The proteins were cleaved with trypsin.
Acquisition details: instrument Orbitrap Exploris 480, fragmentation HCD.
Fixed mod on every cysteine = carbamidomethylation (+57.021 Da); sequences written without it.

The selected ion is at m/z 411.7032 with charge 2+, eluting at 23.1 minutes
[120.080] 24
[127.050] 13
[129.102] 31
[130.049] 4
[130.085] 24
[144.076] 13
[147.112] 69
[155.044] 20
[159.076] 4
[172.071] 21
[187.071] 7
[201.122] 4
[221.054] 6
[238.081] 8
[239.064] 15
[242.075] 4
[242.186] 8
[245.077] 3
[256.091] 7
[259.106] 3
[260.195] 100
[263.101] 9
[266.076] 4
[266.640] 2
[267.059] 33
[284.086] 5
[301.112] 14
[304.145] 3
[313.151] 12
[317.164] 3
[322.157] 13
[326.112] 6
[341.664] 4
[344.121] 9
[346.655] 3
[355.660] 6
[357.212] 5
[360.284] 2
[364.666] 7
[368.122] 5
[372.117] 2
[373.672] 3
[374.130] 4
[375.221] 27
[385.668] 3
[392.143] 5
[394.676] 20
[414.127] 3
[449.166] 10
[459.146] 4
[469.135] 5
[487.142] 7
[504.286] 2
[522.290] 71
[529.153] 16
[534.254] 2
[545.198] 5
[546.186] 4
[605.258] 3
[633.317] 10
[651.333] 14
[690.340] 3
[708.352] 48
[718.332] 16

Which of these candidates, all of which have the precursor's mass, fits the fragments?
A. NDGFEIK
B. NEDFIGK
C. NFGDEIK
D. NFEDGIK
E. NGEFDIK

E, namely NGEFDIK.

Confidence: 99%
Assignments: 120.08 (immonium F) | 129.10 (y1-H2O+) | 130.09 (y1-NH3+) | 144.08 (a2+) | 147.11 (y1+) | 155.04 (b2-NH3+) | 159.08 (GE-CO internal) | 172.07 (b2+) | 187.07 (GE internal) | 242.19 (y2-H2O+) | 260.20 (y2+) | 263.10 (FD internal) | 284.09 (b3-NH3+) | 301.11 (b3+) | 317.16 (y5-H2O++) | 357.21 (y3-H2O+) | 374.13 (EFD-H2O internal) | 375.22 (y3+) | 392.14 (EFD internal) | 449.17 (GEFD internal) | 522.29 (y4+) | 545.20 (b5-H2O+) | 546.19 (b5-NH3+) | 633.32 (y5-H2O+) | 651.33 (y5+) | 690.34 (y6-H2O+) | 708.35 (y6+)